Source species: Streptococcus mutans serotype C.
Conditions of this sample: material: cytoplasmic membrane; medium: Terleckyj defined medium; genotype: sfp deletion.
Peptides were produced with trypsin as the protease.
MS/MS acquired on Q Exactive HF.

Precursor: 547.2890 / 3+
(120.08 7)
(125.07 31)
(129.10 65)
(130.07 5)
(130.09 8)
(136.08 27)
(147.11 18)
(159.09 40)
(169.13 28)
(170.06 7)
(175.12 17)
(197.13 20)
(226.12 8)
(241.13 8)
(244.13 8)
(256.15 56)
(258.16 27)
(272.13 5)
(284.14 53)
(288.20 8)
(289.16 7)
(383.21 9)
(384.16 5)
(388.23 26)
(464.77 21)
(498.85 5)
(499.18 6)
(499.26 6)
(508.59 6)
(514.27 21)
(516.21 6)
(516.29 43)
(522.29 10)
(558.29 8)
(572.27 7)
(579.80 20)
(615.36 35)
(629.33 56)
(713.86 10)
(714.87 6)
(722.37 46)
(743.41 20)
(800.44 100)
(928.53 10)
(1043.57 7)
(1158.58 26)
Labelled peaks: y1 +R at 175.12; y2 +N at 289.16; y3 +V at 388.23; y4 +Q at 516.29; y5 +V at 615.36; y6 +Q at 743.41; y7 +G at 800.44; y8 +K at 928.53; y8(2+) at 464.77; y9 +D at 1043.57; y9(2+) at 522.29; y10 +D at 1158.58; y10(2+) at 579.80; y11(2+) +V at 629.33; y12(2+) +W at 722.37; y13(3+) +P at 514.27; b2 +VP at 197.13; b3 +W at 383.21; y4-NH3 at 499.26; y12-NH3(2+) at 713.86; a2 at 169.13; int. DK at 244.13; int. PW-CO at 256.15; int. PW at 284.14; int. WVDD at 516.21; imm(W) at 159.09
Best candidate: VPWVDDKGQVQVNR - very strong
Modifications: none | Share of listed intensity explained: 72% | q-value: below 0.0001 | Taxon: Streptococcus mutans